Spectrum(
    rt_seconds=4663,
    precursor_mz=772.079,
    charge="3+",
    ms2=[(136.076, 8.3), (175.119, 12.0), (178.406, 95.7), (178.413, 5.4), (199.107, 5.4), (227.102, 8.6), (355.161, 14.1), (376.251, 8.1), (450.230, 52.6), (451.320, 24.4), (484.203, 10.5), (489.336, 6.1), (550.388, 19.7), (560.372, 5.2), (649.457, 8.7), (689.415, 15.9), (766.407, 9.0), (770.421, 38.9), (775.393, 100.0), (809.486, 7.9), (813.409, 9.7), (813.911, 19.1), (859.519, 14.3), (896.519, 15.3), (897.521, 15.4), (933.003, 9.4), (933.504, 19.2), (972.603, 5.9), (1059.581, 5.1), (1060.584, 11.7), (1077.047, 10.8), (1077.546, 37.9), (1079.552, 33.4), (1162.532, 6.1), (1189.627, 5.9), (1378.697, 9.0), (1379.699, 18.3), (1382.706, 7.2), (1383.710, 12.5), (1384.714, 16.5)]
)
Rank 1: [TMTpro]-AIAELGIYPAVDPLDSTSR plus a sodium ion in place of a proton (+21.982 Da), site not determined [high]
Protein's organism: Homo sapiens; Neutral mass: 2313.215 Da
Peak identities: 136.076 imm(Y) | 175.119 y1 | 376.251 b1 | 450.230 y4 | 489.336 b2 | 560.372 b3 | 689.415 b4 | 766.407 prec-NH3^3 | 775.393 y7 | 813.409 y15^2 | 859.519 b6 | 972.603 b7 | 1162.532 y11-NH3

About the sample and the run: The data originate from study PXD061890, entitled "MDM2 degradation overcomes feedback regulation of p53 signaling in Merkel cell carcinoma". The sample was prepared from Homo sapiens. Cleavage enzyme: trypsin. Acquired on Orbitrap Fusion Lumos with HCD.